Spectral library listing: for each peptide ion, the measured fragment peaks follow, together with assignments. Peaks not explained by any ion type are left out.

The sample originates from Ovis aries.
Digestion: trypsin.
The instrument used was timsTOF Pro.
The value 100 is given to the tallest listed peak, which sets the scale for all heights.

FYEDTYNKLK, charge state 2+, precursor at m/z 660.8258
(283.145; 100) "a2"
(311.141; 41) "b2"
(346.124; 13) "int EDT"
(380.147; 10) "int DTY"
(406.210; 10) "int YNK"
(440.179; 14) "b3"
(496.753; 18) "y8-H2O²⁺"
(502.335; 21) "y4"
(522.715; 10) "b8-NH3²⁺"
(555.207; 20) "b4"
(578.789; 8) "y9-NH3²⁺"
(587.291; 15) "y9²⁺"
(665.399; 35) "y5"
(766.443; 33) "y6"
(864.447; 20) "y7-NH3"
(881.475; 9) "y7"
(992.519; 9) "y8-H2O"
(1010.516; 91) "y8"
(1173.577; 21) "y9"
How sure: secure

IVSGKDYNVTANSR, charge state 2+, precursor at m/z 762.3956
(359.174; 3) "y3-NH3"
(376.194; 3) "y3"
(388.183; 5) "int SGKD"
(447.231; 3) "y4"
(485.305; 13) "b5"
(548.278; 18) "y5"
(584.285; 5) "y10²⁺"
(612.806; 25) "y11²⁺"
(647.340; 10) "y6"
(656.321; 100) "y12²⁺"
(697.342; 3) "y13-NH3²⁺"
(705.861; 12) "y13²⁺"
(753.385; 7) "parent-H2O²⁺"
(753.876; 3) "parent-NH3²⁺"
(924.448; 15) "y8"
(1039.485; 30) "y9"
(1167.574; 5) "y10"
(1311.630; 16) "y12"
How sure: secure

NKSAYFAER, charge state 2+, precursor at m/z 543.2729
(226.118; 68) "b2-NH3"
(330.179; 16) "b3"
(505.249; 20) "y4-NH3"
(522.261; 7) "y4"
(534.765; 29) "parent-NH3²⁺"
(685.336; 7) "y5"
(756.369; 98) "y6"
(826.369; 7) "y7-NH3"
(843.405; 100) "y7"
How sure: secure

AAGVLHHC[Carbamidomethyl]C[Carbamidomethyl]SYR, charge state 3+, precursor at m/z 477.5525
(441.676; 37) "y6²⁺"
(510.205; 94) "y7²⁺"
(566.743; 28) "y8²⁺"
(585.241; 46) "y4"
(644.784; 79) "y10²⁺"
(686.382; 31) "b7"
(745.278; 100) "y5"
(882.333; 87) "y6"
(1019.414; 53) "y7"
How sure: secure